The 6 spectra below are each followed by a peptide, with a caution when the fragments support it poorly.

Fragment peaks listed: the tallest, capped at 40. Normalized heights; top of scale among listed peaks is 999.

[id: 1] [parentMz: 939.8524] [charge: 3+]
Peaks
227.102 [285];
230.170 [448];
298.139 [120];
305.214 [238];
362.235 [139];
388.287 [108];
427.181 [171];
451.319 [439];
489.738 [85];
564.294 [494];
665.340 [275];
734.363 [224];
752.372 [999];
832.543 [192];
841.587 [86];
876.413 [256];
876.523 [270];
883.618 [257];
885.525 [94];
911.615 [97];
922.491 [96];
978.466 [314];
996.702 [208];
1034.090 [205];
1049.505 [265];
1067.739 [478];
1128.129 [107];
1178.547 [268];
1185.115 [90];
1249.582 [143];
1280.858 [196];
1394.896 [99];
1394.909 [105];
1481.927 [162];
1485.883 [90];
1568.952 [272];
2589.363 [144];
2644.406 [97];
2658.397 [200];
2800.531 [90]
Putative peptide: (+304.21)-GSDTSPEAEASSGGGGVALK(+304.21)K(+304.21) (confidence 99%)
Bond coverage: 15 of 20; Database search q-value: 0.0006; Protein: Large neutral amino acids transporter small subunit 2 (Slc7a8, Q9QXW9); Protein positions: 17-37
Annotation: 752.372 = b5 | 564.294 = b3 | 1067.739 = y4 | 451.319 = y1 | 978.466 = b7 | 227.102 = int PE | 665.340 = b4 | 1568.952 = y11 | 1178.547 = b9 | 1049.505 = b8 | 883.618 = y2 | 305.214 = tag ion | 734.363 = b5-H2O | 996.702 = y3 | 1280.858 = y7 | 427.181 = int PEAE | 1481.927 = y10 | 1249.582 = b10 | 362.235 = b1 | 298.139 = int PEA | 1394.896 = y9

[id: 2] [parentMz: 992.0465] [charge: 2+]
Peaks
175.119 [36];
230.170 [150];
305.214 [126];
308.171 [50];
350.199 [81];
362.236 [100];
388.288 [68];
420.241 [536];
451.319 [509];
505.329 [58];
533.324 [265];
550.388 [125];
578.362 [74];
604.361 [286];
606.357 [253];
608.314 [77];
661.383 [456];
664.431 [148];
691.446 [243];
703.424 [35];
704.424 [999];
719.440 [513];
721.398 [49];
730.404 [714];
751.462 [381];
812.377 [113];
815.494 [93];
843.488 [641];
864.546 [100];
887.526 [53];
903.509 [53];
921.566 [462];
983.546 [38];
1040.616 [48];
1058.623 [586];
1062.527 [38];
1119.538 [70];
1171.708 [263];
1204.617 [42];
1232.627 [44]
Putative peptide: [+304.2071]-DLAGC[+47.9847]IHGLSNVK[+304.2071] (confidence 40%)
Annotation: 1058.623 = y7 | 420.241 = b1 | 451.319 = y1 | 921.566 = y6 | 661.383 = b4 | 751.462 = y4 | 604.361 = b3 | 533.324 = b2 | 1171.708 = y8 | 664.431 = y3 | 305.214 = tag ion | 550.388 = y2 | 812.377 = b5 | 864.546 = y5 | 1119.538 = b8 | 505.329 = a2 | 308.171 = int IHG | 1040.616 = y7-H2O | 1232.627 = b9 | 1062.527 = b7

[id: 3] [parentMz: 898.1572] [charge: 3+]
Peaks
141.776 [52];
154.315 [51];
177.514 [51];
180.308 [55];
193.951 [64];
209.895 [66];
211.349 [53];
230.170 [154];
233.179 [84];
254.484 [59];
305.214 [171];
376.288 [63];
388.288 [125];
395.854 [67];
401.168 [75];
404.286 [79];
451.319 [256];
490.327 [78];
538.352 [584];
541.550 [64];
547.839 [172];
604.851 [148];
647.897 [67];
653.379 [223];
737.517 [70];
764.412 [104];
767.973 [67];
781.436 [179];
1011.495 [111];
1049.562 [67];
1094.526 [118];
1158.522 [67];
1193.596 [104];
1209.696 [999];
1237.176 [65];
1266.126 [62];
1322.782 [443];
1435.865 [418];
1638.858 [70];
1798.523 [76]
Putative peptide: (+304.21)-K(+304.21)LEDDILVM(+15.99)DDQN(+0.98)SK(+304.21) (confidence 99%)
Bond coverage: 12 of 14; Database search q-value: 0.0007; Protein: Myosin-11 (Myh11, O08638); Protein positions: 982-996
Annotation: 1209.696 = b5 | 538.352 = y2 | 1322.782 = b6 | 1435.865 = b7 | 451.319 = y1 | 653.379 = y3 | 781.436 = y4 | 547.839 = b4++ | 305.214 = tag ion | 1094.526 = y7-CH4SO | 1011.495 = y6 | 1193.596 = y8-CH4SO | 764.412 = y4-NH3 | 490.327 = b3++ | 737.517 = b1 | 767.973 = b8++ | 1158.522 = y7

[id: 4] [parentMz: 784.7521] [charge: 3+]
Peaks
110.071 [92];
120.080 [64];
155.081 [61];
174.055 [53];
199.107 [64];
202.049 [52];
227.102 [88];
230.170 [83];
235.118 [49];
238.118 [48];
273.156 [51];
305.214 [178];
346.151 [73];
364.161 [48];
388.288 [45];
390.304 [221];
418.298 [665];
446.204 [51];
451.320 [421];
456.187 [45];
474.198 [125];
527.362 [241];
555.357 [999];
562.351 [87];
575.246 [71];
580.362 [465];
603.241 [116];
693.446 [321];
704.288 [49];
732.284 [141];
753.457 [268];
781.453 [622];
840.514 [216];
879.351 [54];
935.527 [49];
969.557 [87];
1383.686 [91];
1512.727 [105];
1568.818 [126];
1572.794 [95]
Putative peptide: (+304.21)-IHPEPGTW(+31.99)EEFLEK(+304.21) (confidence 85%)
Bond coverage: 9 of 13; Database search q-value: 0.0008; Protein: Sulfotransferase 1 family member D1 (Sult1d1, Q3UZZ6); Protein positions: 148-161
Annotation: 555.357 = b2 | 418.298 = b1 | 781.453 = b4 | 580.362 = y2 | 451.320 = y1 | 693.446 = y3 | 753.457 = a4 | 527.362 = a2 | 390.304 = a1 | 840.514 = y4 | 305.214 = tag ion | 732.284 = int PGTW(+31.99)EE | 474.198 = int PGTW(+31.99) | 603.241 = int PGTW(+31.99)E | 1512.727 = b10 | 110.071 = Imm-H | 1383.686 = b9 | 227.102 = int PE | 562.351 = y2-H2O | 969.557 = y5 | 346.151 = int HPE-H2O | 199.107 = int PE-CO | 120.080 = Imm-F | 155.081 = int PG | 235.118 = int HP | 935.527 = b6 | 364.161 = int HPE

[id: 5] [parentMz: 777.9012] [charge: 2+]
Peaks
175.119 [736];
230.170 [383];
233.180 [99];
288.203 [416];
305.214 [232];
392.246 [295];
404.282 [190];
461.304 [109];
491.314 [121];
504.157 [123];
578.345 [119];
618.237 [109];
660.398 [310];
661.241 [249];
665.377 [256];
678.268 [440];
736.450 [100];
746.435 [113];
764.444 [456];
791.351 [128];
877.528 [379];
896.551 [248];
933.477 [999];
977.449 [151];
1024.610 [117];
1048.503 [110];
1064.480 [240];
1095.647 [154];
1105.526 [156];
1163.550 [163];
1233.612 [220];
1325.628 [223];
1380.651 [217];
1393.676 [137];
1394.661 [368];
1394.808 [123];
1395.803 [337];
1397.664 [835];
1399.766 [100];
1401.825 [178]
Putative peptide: [+304.2071]-SVSSVLPGC[+45.9877]AER (confidence 90%)
Annotation: 175.119 = y1 | 764.444 = b5 | 678.268 = y6 | 877.528 = b6 | 392.246 = b1 | 665.377 = b4 | 661.241 = y6-NH3 | 1064.480 = y10 | 305.214 = tag ion | 1163.550 = y11 | 977.449 = y9 | 791.351 = y7 | 504.157 = int PGC[+45.9877]AE | 491.314 = b2 | 578.345 = b3 | 746.435 = b5-H2O | 736.450 = a5

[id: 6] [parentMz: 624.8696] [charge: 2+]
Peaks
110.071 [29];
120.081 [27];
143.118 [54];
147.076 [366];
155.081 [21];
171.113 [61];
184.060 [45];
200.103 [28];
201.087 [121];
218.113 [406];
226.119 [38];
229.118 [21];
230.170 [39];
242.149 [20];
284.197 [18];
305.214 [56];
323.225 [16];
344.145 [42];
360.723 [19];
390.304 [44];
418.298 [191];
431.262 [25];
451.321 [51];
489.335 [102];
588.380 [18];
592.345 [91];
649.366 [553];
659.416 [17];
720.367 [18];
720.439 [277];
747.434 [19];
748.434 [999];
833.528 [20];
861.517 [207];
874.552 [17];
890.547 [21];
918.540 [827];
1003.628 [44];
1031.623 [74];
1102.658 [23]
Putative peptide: [+304.2071]-LACGVIGIAQ (confidence 90%)
Protein: Superoxide dismutase [Cu-Zn] (Sod1, P08228); Protein positions: 145-154
Annotation: 748.434 = b5 | 918.540 = b7 | 649.366 = b4 | 218.113 = y2 | 147.076 = y1 | 720.439 = a5 | 861.517 = b6 | 418.298 = b1 | 201.087 = y2-NH3 | 489.335 = b2 | 592.345 = b3 | 1031.623 = b8 | 171.113 = int IG | 305.214 = tag ion | 143.118 = int IG-CO | 390.304 = a1 | 1003.628 = a8 | 200.103 = y2-H2O | 1102.658 = b9 | 890.547 = a7 | 242.149 = int GIA | 833.528 = a6 | 284.197 = int IGI

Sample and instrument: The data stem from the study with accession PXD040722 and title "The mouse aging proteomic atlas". Origin (species): Mus musculus. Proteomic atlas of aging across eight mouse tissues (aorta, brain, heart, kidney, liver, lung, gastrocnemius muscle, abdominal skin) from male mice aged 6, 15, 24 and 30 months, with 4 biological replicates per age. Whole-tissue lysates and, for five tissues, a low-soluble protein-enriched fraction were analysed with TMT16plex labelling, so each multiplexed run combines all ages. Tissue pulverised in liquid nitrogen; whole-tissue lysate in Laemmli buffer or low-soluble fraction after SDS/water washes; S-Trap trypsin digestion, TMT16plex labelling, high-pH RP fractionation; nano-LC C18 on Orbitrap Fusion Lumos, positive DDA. The proteins were cleaved with trypsin. Spectrometer: Orbitrap Fusion Lumos.